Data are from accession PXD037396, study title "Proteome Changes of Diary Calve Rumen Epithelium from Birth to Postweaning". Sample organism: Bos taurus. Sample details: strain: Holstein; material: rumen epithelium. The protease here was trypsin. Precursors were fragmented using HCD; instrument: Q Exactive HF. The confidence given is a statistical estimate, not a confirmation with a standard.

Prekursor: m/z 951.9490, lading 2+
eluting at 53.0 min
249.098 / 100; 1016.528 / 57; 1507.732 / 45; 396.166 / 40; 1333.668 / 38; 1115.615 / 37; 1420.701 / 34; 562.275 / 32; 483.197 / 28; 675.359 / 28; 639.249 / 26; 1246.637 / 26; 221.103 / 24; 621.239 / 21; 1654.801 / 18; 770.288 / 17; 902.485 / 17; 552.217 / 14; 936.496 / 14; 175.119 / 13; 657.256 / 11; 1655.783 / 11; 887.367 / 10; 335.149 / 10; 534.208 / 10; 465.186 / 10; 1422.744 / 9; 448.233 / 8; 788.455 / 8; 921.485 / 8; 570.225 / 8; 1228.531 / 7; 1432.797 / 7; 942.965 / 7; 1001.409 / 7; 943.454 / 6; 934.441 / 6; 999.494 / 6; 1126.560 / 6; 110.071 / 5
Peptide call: [Gln->pyro-Glu]-QHFSSSMVNNIINLC[Carbamidomethyl]R, probability 0.99
Modifications: cyclisation to pyroglutamate on the N-terminus and carbamidomethylation on C15
Calculated monoisotopic mass: 1901.8876 Da
Error: -2.2 ppm
Matched intensity: 81%
Protein: Plakophilin-1 (PKP1, Q28161)
Protein positions: 658-673
Species: Bos taurus
Precursor neutral mass: 1901.883 Da
Fragment annotation: Imm-H at 110.071, y(1) at 175.119, a(2) at 221.103, b(2) at 249.098, y(2) at 335.149, b(3) at 396.166, y(3) at 448.233, b(4)-H2O at 465.186, b(4) at 483.197, b(5)-H2O at 552.217, y(4) at 562.275, b(5) at 570.225, b(6)-H2O at 639.249, b(6) at 657.256, y(5) at 675.359, b(7)-H2O at 770.288, b(8) at 887.367, y(7) at 902.485, y(8)-NH3 at 999.494, b(9) at 1001.409, y(8) at 1016.528, b(11) at 1228.531, y(10) at 1246.637, y(11) at 1333.668, y(12) at 1420.701, y(13) at 1507.732, y(14) at 1654.801